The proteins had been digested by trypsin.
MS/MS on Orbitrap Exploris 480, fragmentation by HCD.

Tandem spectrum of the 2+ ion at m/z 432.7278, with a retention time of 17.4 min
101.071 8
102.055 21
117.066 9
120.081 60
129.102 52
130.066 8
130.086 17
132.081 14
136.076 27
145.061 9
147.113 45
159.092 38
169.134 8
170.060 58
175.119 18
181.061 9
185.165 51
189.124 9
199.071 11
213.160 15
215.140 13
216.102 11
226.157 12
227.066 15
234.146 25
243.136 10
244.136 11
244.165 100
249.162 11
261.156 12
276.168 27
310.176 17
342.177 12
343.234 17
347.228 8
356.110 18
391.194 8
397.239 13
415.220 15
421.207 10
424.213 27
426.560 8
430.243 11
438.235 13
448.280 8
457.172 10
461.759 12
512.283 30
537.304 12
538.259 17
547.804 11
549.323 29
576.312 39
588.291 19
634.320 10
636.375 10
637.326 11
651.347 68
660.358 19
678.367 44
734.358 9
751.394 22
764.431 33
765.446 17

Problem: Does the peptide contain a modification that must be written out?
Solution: No, none to report.

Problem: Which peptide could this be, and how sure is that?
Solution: WETTISK
Conf.: very strong, 99%

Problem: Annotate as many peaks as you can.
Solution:
102.055 → immonium E
129.102 → y(1)-H2O
130.086 → y(1)-NH3
147.113 → y(1)
159.092 → immonium W
234.146 → y(2)
347.228 → y(3)
424.213 → precursor-NH3^2
448.280 → y(4)
549.323 → y(5)
660.358 → y(6)-H2O
678.367 → y(6)

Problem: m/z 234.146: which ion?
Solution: The peak at m/z 234.146 comes from y(2), that is, the last 2 residues (SK), charge 1+.

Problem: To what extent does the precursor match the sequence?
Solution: m/z calculated: 432.7267. Resulting error: +2.5 ppm.

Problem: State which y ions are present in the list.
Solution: y1, y2, y3, y4, y5 and y6.

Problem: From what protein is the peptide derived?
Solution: TonB-dependent receptor plug (Celly_2491, F0RI27, Cellulophaga lytica), residues 679 to 685.